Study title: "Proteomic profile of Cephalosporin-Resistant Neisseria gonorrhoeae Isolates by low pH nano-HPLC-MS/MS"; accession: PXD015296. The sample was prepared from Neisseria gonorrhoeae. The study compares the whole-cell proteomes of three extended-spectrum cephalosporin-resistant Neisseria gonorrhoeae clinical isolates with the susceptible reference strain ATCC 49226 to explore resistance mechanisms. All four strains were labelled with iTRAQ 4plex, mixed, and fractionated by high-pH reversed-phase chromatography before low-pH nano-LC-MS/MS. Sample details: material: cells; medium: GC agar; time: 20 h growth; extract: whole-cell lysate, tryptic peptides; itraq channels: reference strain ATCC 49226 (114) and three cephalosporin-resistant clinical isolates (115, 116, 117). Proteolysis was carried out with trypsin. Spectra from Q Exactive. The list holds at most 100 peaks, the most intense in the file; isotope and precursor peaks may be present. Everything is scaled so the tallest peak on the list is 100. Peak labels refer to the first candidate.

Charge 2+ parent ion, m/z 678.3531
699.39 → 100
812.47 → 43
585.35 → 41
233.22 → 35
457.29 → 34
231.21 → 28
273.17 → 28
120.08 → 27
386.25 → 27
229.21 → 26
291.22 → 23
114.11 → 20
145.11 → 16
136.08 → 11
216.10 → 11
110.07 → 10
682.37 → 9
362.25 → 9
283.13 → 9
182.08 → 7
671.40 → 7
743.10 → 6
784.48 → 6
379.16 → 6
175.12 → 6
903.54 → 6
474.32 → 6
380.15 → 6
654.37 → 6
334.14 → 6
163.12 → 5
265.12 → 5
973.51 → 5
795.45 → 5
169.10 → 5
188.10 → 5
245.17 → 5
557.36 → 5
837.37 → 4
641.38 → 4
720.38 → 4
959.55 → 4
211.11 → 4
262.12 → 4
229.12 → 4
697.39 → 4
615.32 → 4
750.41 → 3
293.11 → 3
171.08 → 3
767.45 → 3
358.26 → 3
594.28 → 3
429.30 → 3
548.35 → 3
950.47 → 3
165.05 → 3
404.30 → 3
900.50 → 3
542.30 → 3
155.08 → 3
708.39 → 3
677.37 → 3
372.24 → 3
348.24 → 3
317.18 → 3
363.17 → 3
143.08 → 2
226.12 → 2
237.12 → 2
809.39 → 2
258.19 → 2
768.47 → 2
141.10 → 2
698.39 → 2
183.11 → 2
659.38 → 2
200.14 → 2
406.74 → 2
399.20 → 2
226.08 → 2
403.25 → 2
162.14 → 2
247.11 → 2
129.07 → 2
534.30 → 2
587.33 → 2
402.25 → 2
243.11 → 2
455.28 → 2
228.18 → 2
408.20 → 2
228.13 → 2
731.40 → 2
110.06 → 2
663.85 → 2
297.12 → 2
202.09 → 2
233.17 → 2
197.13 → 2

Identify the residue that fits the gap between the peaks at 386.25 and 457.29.
The gap is 71.04, which matches alanine (A), residue mass 71.04.

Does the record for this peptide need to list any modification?
Yes. Modification entry: an iTRAQ 4-plex tag on the N-terminus.

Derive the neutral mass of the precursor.
The neutral mass is 1354.692 Da, from (m/z − 1.00728) × 2.

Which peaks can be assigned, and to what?
182.08 y1 +Y, 283.13 y2 +T, 273.17 b1 +(+144.10)-Q, 386.25 b2 +I, 457.29 b3 +A, 585.35 b4 +Q, 699.39 b5 +N, 812.47 b6 +L, 959.55 b7 +F, 265.12 y2-H2O, 379.16 y3-H2O, 380.15 y3-NH3, 682.37 b5-NH3, 795.45 b6-NH3, 245.17 a1, 358.26 a2, 429.30 a3, 671.40 a5, 784.48 a6, 188.10 internal NT-CO, 200.14 internal NL-CO, 216.10 internal NT, 228.13 internal NL, 243.11 internal QN, 262.12 internal FN, 363.17 internal FNT, 120.08 F immonium, 136.08 Y immonium, 145.11 tag ion, 114.11 tag reporter

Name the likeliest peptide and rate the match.
(+144.10)-QIAQNLFNTY (very likely)

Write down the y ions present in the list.
y1 and y2.

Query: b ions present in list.
b1, b2, b3, b4, b5, b6 and b7.

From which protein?
Cytochrome c oxidase subunit III (ccoP2, A0A378VTK4), residues 201 to 210; the same sequence is also encoded elsewhere (other genes: 1).

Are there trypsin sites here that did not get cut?
No site was missed.